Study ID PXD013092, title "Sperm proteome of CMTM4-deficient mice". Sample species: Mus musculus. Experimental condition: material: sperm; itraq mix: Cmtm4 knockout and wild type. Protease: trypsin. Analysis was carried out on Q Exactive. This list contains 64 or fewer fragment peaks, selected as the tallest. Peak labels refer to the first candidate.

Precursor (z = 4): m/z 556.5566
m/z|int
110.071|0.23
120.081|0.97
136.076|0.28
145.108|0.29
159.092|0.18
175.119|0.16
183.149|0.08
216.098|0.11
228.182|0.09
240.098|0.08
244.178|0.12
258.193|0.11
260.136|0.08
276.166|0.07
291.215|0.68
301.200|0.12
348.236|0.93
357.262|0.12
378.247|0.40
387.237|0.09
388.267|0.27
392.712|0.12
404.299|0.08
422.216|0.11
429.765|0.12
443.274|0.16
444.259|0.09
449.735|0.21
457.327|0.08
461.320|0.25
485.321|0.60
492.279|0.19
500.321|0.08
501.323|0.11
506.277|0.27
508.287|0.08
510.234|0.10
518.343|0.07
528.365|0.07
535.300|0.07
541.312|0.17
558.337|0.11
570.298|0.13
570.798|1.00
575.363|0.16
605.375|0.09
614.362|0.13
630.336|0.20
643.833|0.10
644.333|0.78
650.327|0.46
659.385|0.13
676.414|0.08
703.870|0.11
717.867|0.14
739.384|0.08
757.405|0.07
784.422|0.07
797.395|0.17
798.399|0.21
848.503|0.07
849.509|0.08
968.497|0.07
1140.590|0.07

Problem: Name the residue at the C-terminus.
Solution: Residue: lysine (K).

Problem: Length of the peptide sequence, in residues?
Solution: Peptide length = 15 residues.

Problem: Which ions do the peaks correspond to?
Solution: 291.22 y1 +K(+144.10); 348.24 y2 +G; 461.32 y3 +L; 575.36 y4 +N; 676.41 y5 +T; 260.14 b1 +(+144.10)-D; 784.42 b4 +HK(+144.10)D; 392.71 b4^2+; 449.74 b5^2+ +N; 506.28 b6^2+ +L; 1140.59 b7 +E; 570.80 b7^2+; 644.33 b8^2+ +F; 717.87 b9^2+ +F; 558.34 y4-NH3; 659.39 y5-NH3; 216.10 internal TN; 110.07 immonium H; 120.08 immonium F; 145.11 intact tag

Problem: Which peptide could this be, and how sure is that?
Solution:
* (+144.10)-DHK(+144.10)DNLEFFLTNLGK(+144.10) (confidence 99%)

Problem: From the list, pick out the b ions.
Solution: b1, b4, b5, b6, b7, b8 and b9.

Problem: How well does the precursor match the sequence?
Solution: The deviation from the calculated m/z of 556.5588 is -3.9 ppm.

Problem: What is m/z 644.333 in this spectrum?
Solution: m/z 644.333 corresponds to b8^2+, i.e. the first 8 residues (DHKDNLEF), charge 2+.